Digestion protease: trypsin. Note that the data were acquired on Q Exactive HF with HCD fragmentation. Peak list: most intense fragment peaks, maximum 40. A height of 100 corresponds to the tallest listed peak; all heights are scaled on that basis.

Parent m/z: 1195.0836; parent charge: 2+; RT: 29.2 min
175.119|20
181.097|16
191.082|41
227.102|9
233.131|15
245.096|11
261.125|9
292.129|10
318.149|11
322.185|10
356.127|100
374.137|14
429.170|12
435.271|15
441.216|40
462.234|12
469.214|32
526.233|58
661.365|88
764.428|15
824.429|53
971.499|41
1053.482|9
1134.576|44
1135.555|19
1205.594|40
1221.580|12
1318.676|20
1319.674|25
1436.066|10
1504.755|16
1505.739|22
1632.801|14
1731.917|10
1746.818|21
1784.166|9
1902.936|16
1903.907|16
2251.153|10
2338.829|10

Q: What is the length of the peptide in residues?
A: Length: 19 residues.

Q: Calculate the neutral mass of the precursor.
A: 2388.153 Da, calculated as (m/z − 1.00728) × 2.

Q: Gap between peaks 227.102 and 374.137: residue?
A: The gap amounts to 147.035; the matching residue is methionine (M) with oxidation at residue mass 147.035.

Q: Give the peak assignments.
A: 175.119 = y1 +R; 322.185 = y2 +F; 435.271 = y3 +L; 661.365 = y5 +PE; 824.429 = y6 +Y; 971.499 = y7 +F; 1205.594 = y9 +AY; 1318.676 = y10 +L; 1504.755 = y11 +E(cam); 1632.801 = y12 +Q; 1902.936 = y15 +GVN; 227.102 = b2 +EP; 374.137 = b3 +M(ox); 356.127 = b3-H2O; 469.214 = b4-H2O; 526.233 = b5-H2O; 233.131 = int. M(ox)I-CO; 245.096 = int. PM(ox); 261.125 = int. M(ox)I; 318.149 = int. M(ox)IG; 429.170 = int. NQE(cam); 1319.674 = y10 isotope

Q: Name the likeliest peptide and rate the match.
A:
1. EPM(ox)IGVNQE(cam)LAYFYPELFR (0.90)

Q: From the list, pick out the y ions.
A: y1, y2, y3, y5, y6, y7, y9, y10, y11, y12 and y15.

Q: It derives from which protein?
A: Alpha-S1-casein (CSN1S1, P02662, Bos taurus), residues 148 to 166.

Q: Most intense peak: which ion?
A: The signal at m/z 356.127 is annotated b3-H2O: the first 3 residues (EPM), charge 1+ after loss of water.

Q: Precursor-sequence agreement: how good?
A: Since the calculated m/z is 1195.0803, the error works out to +2.8 ppm.